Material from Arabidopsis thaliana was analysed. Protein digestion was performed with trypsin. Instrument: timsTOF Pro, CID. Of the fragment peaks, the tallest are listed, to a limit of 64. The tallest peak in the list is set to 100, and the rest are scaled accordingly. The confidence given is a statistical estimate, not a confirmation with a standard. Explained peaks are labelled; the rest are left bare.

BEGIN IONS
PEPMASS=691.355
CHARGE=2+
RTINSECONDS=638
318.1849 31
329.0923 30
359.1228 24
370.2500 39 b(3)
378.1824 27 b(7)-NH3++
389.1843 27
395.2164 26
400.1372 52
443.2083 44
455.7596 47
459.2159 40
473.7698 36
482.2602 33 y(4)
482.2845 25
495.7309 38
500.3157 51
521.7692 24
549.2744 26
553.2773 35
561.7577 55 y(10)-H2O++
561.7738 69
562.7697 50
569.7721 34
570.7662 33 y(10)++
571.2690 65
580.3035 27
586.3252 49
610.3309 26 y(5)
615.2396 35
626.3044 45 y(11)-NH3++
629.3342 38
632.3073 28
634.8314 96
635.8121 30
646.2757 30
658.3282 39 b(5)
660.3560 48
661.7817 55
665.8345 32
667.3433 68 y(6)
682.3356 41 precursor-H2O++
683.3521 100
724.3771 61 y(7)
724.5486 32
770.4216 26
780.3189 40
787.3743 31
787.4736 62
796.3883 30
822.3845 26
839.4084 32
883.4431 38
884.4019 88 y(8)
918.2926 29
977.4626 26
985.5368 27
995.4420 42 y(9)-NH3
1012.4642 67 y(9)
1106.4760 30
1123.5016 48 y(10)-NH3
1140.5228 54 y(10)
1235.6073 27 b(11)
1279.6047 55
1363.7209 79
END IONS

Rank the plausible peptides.
LKQQC[Carbamidomethyl]GGQFTSK (highly likely, 90%)